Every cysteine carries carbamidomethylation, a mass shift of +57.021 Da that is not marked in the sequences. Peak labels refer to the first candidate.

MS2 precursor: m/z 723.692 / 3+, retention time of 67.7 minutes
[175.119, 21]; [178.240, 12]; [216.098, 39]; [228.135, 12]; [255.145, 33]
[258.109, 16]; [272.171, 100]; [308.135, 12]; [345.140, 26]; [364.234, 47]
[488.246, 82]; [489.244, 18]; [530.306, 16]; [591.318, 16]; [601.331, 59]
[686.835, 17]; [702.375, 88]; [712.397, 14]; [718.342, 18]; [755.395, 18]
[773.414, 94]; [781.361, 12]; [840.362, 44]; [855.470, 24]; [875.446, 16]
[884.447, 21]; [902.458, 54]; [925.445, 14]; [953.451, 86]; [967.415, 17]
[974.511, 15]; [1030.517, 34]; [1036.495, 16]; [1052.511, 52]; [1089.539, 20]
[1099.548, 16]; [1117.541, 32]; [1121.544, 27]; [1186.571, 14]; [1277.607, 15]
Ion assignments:
y1	175.119
int(SQ)	216.098
y2-NH3	255.145
int(QE)	258.109
y2	272.171
int(SQE)	345.140
b3	364.234
y4	488.246
b5-H3PO4	530.306
y5	601.331
y6	702.375
y7	773.414
b7	840.362
b8-H3PO4	855.470
y8-H2O	884.447
y8	902.458
b8	953.451
y9	1030.517
b9	1052.511
y10-H2O	1099.548
y10	1117.541
b10-H2O	1121.544
Possible peptides:
1. LLHPS(ph)PDLVSQEATLSEPR | very strong, 99%
PTMs: phosphorylation on S5; Elemental formula: C91H150N25O34P; Calculated mass: 2168.0515 Da; Share of listed intensity explained: 79%; Bond coverage: 12 of 18; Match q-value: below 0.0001; Measured neutral mass: 2168.054 Da; Stretches of unproven order: L1-H3, P4-D7, S16-E17

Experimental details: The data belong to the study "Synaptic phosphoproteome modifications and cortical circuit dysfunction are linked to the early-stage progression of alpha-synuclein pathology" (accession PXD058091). Species: Mus musculus. Sample conditions: strain: C57; material: sensorimotor cortex homogenate; treatment: alpha-synuclein preformed fibrils; time: 3 months post-injection; extract: phosphopeptide enrichment (PolyMAC). Enzymatic digestion was performed using trypsin. Peptides were fragmented with HCD and the spectra were recorded on Orbitrap Fusion Lumos.